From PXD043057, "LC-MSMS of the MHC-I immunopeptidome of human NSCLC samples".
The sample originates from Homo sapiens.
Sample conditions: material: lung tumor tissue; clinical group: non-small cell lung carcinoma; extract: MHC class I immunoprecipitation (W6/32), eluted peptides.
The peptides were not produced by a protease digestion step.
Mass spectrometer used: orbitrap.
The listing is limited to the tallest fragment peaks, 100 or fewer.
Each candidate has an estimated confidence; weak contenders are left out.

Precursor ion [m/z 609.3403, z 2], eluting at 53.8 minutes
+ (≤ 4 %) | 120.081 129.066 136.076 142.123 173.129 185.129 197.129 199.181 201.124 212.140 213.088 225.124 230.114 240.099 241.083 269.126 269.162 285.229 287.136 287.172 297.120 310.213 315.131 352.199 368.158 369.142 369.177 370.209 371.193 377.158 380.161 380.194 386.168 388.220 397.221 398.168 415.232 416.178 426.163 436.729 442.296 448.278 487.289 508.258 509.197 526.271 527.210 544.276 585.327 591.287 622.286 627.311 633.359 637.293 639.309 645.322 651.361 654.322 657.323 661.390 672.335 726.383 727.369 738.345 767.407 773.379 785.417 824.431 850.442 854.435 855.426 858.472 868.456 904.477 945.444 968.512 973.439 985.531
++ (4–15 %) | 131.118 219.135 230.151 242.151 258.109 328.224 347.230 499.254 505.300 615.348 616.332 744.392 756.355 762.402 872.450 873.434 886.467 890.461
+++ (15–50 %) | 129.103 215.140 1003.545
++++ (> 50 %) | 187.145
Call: TLLQEQGTKTV
Certainty: 0.99
Formula: C52H92N14O19; Calculated mass: 1216.6663 Da; Matched intensity: 68%; Backbone bonds with an ion: 8 of 10
Fragment ions: 187.145 a2 | 197.129 b2-H2O | 201.124 y2-H2O | 212.140 int. TK-H2O | 215.140 b2 | 219.135 y2 | 230.114 int. QE-CO | 230.151 int. TK | 240.099 int. QE-H2O | 242.151 int. LQ | 258.109 int. QE | 269.126 int. QGT-H2O | 269.162 int. GTK-H2O | 287.136 int. QGT | 287.172 int. GTK | 297.120 int. EQG-H2O | 310.213 b3-H2O | 315.131 int. EQG | 328.224 b3 | 347.230 y3 | 368.158 int. QEQ-H2O | 371.193 int. LQE | 386.168 int. QEQ | 388.220 int. GTKT | 415.232 int. QGTK | 416.178 int. EQGT | 436.729 y8-H2O 2+ | 448.278 y4 | 487.289 y5-H2O | 499.254 int. LQEQ | 505.300 y5 | 585.327 b5 | 615.348 y6-H2O | 616.332 y6-NH3 | 633.359 y6 | 744.392 y7-H2O | 762.402 y7 | 854.435 b8-NH3 | 872.450 y8-H2O | 873.434 y8-NH3 | 890.461 y8 | 985.531 y9-H2O | 1003.545 y9